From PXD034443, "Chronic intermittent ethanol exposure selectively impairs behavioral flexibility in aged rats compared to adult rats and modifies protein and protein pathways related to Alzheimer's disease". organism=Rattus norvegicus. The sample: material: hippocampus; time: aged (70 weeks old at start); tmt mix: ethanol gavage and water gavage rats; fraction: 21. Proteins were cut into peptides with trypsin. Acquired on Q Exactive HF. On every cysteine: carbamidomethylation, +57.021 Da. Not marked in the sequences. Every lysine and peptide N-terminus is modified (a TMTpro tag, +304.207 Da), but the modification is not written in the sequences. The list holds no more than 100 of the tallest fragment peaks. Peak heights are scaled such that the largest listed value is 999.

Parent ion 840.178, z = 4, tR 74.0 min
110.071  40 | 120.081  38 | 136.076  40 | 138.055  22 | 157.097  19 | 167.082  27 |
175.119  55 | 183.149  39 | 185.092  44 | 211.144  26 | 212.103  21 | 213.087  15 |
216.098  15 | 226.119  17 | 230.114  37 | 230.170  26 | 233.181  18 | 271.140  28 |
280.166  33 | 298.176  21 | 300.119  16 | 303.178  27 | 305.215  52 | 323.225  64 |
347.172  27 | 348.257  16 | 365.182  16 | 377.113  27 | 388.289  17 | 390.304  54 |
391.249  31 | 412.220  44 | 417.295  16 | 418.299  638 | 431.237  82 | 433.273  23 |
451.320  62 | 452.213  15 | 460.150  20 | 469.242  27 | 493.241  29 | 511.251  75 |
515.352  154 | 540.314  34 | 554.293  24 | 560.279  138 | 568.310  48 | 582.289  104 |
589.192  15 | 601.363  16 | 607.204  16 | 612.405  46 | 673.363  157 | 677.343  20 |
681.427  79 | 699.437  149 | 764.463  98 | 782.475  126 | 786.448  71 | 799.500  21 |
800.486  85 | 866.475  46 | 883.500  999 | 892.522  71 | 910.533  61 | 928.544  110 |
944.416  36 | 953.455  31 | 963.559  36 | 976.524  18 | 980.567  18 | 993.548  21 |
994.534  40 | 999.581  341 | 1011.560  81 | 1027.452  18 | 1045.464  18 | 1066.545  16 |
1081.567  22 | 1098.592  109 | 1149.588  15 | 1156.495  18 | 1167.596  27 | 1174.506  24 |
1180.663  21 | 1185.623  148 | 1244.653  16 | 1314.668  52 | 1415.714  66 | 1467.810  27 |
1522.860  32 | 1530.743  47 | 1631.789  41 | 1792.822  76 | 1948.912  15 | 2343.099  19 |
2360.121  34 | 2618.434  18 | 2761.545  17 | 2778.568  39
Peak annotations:
- 157.097: int GV
- 167.082: int PS-H2O
- 175.119: y1
- 183.149: int PL-CO
- 185.092: int PS
- 211.144: int PL
- 212.103: int TQ-H2O
- 216.098: int SQ
- 226.119: int QP
- 230.114: int TQ
- 271.140: int NGV
- 280.166: int PSI-H2O
- 298.176: int PSI
- 303.178: y2
- 305.215: whole tag
- 377.113: int CTD
- 390.304: a1
- 412.220: int PSIN
- 418.299: b1
- 431.237: y3
- 469.242: int PSING
- 511.251: int PPSTQ
- 515.352: b2
- 560.279: y4
- 568.310: int PSINGV
- 582.289: int PPSTQA
- 612.405: b3
- 673.363: y5
- 681.427: b4-H2O
- 699.437: b4
- 782.475: b5-H2O
- 786.448: y6
- 800.486: b5
- 866.475: y7-NH3
- 883.500: y7
- 910.533: b6-H2O
- 928.544: b6
- 993.548: y8-H2O
- 994.534: y8-NH3
- 999.581: b7
- 1011.560: y8
- 1081.567: y9-NH3
- 1098.592: y9
- 1185.623: y10
- 1314.668: y11
- 1415.714: y12
- 1467.810: b12
- 1530.743: y13
- 1631.789: y14
Best match: LPPSTQAPSINGVCTDTESSQPLLEQQR
Certainty: 0.99
Alternative assignments: nothing close
Mods: only the fixed ones | Calculated mass: 3356.6843 Da | Protein: Spectrin beta chain, non-erythrocytic 2 (Sptbn2, Q9QWN8) | Residues: 2130-2157 | Observed mass: 3356.683 Da